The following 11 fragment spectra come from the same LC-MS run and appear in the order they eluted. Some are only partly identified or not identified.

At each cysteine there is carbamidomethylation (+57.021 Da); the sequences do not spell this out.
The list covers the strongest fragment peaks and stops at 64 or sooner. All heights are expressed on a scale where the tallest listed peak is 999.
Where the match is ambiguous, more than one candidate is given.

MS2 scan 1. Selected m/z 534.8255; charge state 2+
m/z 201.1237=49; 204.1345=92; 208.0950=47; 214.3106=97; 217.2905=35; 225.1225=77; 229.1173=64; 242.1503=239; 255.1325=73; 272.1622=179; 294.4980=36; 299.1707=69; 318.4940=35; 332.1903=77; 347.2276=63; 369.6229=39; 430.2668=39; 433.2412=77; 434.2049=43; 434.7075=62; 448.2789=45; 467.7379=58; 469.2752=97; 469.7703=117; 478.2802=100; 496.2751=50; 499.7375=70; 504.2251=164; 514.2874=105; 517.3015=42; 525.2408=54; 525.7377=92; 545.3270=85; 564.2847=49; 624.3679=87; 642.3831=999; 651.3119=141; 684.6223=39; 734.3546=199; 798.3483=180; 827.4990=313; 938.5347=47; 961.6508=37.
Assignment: LQGKPPTK[+72.0211]K (confidence 0.85)
Peak labels:
mz,ion
225.1225,b2-NH3+
242.1503,b2+
299.1707,b3+
347.2276,y2+
430.2668,y3-H2O+
448.2789,y3+
469.2752,y8-H2O++
469.7703,y8-NH3++
478.2802,y8++
496.2751,internal-PPTK[+72.0211]
545.3270,y4+
624.3679,y5-H2O+
642.3831,y5+
827.4990,y7+
938.5347,y8-NH3+

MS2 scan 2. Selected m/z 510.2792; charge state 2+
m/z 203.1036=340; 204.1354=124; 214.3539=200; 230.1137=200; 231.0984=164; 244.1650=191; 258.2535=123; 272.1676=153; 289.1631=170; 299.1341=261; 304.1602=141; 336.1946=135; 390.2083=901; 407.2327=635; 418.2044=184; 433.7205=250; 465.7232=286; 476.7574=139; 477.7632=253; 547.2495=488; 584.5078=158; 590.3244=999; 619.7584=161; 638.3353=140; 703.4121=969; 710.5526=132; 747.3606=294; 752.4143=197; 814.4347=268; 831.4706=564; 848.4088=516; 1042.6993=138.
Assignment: STQLK[+72.0211]TNR (confidence 0.90)
Peak labels:
mz,ion
230.1137,internal-TQ
289.1631,y2+
299.1341,b3-H2O+
390.2083,y3+
407.2327,y6-H2O++
590.3244,y4+
703.4121,y5+
831.4706,y6+

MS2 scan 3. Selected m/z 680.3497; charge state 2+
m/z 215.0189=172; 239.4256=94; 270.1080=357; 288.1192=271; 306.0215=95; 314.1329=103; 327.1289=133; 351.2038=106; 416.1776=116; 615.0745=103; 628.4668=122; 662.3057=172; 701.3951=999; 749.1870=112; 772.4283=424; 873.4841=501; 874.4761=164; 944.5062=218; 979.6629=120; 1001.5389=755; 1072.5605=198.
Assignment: ASEAGATAPK[+72.0211]ASAR (confidence 0.40)
Peak labels:
mz,ion
270.1080,b3-H2O+
288.1192,b3+
416.1776,b5+
701.3951,y6+
772.4283,y7+
873.4841,y8+
944.5062,y9+
1001.5389,y10+
1072.5605,y11+

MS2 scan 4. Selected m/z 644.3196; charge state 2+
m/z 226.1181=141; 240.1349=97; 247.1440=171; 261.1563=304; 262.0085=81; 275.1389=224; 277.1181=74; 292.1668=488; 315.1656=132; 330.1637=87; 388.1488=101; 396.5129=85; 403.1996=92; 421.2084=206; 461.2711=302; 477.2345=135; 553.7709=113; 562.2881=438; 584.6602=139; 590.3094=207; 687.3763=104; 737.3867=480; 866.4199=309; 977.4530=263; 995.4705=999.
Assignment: YKEEFEK[+72.0211]NK via the M+1 peak (confidence 0.80); alternatively YKEEFEKNK[+72.0211] via the M+1 peak (confidence 0.10)
Peak labels, assuming the first:
mz,ion
261.1563,y2+
275.1389,b2-NH3+
277.1181,internal-EF
292.1668,b2+
315.1656,internal-K[+72.0211]N
330.1637,internal-EK[+72.0211]
403.1996,b3-H2O+
421.2084,b3+
461.2711,y3+
477.2345,internal-FEK[+72.0211]
553.7709,y8-NH3++
562.2881,y8++
590.3094,y4+
737.3867,y5+
866.4199,y6+
977.4530,y7-H2O+
995.4705,y7+

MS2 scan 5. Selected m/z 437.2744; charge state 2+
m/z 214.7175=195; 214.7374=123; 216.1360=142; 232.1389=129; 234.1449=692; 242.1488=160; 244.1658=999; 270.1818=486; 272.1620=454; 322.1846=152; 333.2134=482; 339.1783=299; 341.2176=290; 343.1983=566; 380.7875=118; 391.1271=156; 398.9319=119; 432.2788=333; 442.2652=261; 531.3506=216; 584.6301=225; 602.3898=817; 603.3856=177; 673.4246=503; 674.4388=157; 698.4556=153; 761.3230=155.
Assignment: K[+72.0211]AAVVVSK (confidence 0.75)
Peak labels:
mz,ion
216.1360,y2-H2O+
234.1449,y2+
242.1488,internal-AAV
244.1658,a2+
270.1818,internal-AVV
272.1620,b2+
333.2134,y3+
341.2176,internal-AAVV
343.1983,b3+
432.2788,y4+
442.2652,b4+
531.3506,y5+
602.3898,y6+
673.4246,y7+

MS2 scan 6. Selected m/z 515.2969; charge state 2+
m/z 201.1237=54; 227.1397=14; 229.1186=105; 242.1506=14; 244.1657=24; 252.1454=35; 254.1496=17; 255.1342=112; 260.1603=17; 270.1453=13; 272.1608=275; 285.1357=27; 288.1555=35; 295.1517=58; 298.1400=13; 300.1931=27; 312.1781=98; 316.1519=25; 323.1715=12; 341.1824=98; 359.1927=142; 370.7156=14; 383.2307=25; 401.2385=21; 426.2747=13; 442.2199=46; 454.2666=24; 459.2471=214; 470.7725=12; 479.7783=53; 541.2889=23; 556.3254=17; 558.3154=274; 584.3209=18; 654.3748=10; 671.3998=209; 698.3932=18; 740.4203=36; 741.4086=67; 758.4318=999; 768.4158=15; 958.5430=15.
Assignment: AK[+72.0211]SIVFHR (confidence 0.75)
Peak labels:
mz,ion
201.1237,internal-SI
244.1657,a2+
254.1496,b2-H2O+
255.1342,b2-NH3+
260.1603,internal-K[+72.0211]S-CO
270.1453,internal-K[+72.0211]S-H2O
272.1608,b2+
285.1357,internal-FH
288.1555,internal-K[+72.0211]S
295.1517,y2-NH3+
300.1931,internal-SIV
312.1781,y2+
341.1824,b3-H2O+
359.1927,b3+
370.7156,y6-H2O++
383.2307,internal-K[+72.0211]SI-H2O
401.2385,internal-K[+72.0211]SI
442.2199,y3-NH3+
454.2666,b4-H2O+
459.2471,y3+
470.7725,y7-H2O++
479.7783,y7++
541.2889,y4-NH3+
558.3154,y4+
654.3748,y5-NH3+
671.3998,y5+
740.4203,y6-H2O+
741.4086,y6-NH3+
758.4318,y6+
958.5430,y7+

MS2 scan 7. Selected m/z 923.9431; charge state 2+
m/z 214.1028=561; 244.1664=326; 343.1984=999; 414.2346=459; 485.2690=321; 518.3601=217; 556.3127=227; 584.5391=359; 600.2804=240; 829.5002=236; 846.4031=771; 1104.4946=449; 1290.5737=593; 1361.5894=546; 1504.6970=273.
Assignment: K[+72.0211]AAAAAWEEPSSGNGTAR via the M+1 peak (confidence 0.40)
Peak labels:
mz,ion
244.1664,a2+
343.1984,b3+
414.2346,b4+
485.2690,b5+
556.3127,b6+
846.4031,y9+
1104.4946,y11+
1290.5737,y12+
1361.5894,y13+

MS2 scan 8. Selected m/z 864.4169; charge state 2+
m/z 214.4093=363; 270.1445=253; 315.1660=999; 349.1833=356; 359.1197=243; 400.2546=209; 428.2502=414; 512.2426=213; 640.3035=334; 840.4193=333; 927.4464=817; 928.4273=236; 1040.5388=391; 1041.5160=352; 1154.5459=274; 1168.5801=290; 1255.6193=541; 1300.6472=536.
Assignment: GEGDLSQLSK[+72.0211]QYSSR via the M+1 peak (confidence 0.90)
Peak labels:
mz,ion
349.1833,y3+
359.1197,b4+
512.2426,y4+
640.3035,y5+
840.4193,y6+
927.4464,y7+
1040.5388,y8+
1168.5801,y9+
1255.6193,y10+

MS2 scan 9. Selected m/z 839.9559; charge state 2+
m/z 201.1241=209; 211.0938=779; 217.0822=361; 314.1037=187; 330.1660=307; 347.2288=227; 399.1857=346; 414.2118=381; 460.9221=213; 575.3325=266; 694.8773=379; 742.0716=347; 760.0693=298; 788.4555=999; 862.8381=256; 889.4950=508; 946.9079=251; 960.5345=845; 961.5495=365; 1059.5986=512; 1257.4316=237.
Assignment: TDLSTTVATPSSGLK[+72.0211]K via the M+1 peak (confidence 0.40)
Peak labels:
mz,ion
201.1241,internal-LS
217.0822,b2+
330.1660,b3+
347.2288,y2+
399.1857,b4-H2O+
788.4555,y7+
889.4950,y8+
960.5345,y9+
1059.5986,y10+

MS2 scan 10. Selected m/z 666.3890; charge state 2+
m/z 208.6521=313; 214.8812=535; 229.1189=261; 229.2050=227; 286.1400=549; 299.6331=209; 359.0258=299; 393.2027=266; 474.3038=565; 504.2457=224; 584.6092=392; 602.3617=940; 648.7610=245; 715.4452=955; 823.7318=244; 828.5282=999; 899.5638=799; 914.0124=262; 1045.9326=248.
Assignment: GLDFALLQK[+72.0211]VR (confidence 0.75)
Peak labels:
mz,ion
229.1189,internal-LD
286.1400,b3+
474.3038,y3+
504.2457,b5+
602.3617,y4+
715.4452,y5+
828.5282,y6+
899.5638,y7+

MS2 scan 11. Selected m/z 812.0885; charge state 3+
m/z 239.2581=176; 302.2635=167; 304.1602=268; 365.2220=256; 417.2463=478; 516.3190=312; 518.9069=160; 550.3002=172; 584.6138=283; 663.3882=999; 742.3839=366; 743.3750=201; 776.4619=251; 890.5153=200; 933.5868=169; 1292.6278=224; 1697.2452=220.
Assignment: ANPPAVTFELTGETDNIFVIER via the M+1 peak (confidence 0.90)
Peak labels:
mz,ion
304.1602,y2+
365.2220,internal-PPAV
417.2463,y3+
516.3190,y4+
550.3002,b6+
663.3882,y5+
776.4619,y6+
890.5153,y7+
1292.6278,y11+

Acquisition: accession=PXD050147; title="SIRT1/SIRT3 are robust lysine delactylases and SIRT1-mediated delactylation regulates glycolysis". Source species: Homo sapiens. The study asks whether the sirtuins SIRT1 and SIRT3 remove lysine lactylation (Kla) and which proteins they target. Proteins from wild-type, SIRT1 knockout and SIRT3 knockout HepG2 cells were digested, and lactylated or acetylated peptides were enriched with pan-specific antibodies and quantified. HepG2 cell lysates were digested in solution with trypsin. Peptides were enriched with pan anti-Kla or pan anti-Kac antibody beads in NETN buffer, eluted with 0.1% TFA, and analysed label-free on a Q Exactive HF. Proteolysis: trypsin. Data were collected with HCD fragmentation on Q Exactive HF.